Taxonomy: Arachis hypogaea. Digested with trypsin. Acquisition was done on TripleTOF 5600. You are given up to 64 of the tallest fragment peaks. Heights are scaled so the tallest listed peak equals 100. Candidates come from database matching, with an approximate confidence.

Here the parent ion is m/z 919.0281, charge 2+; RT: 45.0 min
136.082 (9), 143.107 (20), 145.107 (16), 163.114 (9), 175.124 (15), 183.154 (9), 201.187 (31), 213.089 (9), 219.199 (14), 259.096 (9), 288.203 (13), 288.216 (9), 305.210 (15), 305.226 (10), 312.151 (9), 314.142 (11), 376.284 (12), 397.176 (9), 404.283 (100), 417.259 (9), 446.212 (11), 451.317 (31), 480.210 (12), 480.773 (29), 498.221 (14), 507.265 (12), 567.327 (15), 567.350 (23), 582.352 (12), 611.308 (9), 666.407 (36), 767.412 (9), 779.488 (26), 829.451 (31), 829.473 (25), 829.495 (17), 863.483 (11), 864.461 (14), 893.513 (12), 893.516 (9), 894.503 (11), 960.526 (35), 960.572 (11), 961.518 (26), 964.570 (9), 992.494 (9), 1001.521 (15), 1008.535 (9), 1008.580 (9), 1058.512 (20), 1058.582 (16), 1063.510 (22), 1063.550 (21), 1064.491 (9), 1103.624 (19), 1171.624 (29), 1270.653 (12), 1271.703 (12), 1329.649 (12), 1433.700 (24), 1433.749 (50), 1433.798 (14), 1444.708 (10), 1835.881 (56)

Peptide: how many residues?
Residue count: 14.

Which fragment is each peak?
m/z 288.203: y2
m/z 305.210: whole tag
m/z 376.284: a1
m/z 404.283: b1
m/z 567.350: b2
m/z 666.407: b3
m/z 779.488: b4
m/z 829.473: y7
m/z 1001.521: y9
m/z 1008.580: b7
m/z 1171.624: y11
m/z 1433.749: y13

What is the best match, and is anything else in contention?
{"(+304.21)-VYVIGGDGILEELR": "confident, 99%"}